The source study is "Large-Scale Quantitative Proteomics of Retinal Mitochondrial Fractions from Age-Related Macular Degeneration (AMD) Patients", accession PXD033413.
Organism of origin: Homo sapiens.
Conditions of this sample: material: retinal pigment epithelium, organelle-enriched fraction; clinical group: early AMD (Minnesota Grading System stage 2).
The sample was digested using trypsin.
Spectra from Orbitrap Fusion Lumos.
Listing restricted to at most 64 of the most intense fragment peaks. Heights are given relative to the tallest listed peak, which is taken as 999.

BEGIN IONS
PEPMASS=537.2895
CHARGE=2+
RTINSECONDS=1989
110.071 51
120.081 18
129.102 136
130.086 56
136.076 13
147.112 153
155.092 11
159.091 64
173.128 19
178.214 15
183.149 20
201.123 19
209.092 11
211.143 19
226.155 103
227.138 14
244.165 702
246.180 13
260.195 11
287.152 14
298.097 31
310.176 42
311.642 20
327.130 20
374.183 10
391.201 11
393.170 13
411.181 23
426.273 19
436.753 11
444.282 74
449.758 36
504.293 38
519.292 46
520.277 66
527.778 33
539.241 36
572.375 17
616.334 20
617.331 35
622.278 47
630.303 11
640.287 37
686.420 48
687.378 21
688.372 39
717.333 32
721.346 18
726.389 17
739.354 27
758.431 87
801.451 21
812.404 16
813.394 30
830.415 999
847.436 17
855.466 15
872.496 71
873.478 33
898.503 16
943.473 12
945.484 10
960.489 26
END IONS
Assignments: 120.081 = Imm-F, 129.102 = y1-H2O, 130.086 = y1-NH3, 147.112 = y1, 173.128 = a2, 201.123 = b2, 226.155 = y2-H2O, 227.138 = y2-NH3, 244.165 = y2, 327.130 = PND internal, 504.293 = b4, 726.389 = y6, 812.404 = b7-H2O, 813.394 = b7-NH3, 830.415 = b7, 960.489 = y8
Ranking:
1) ISFRPNDPK: near certain, 99%
Molecular formula: C48H76N14O14 | Precursor mass error: -2.0 ppm | Intensity explained: 64% | Bonds covered: 6 of 8 | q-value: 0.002 | Species: Homo sapiens | Precursor neutral mass: 1072.564 Da | Peptide ends: one end was not made by the enzyme | Order not fixed by the main ion series: P5-D7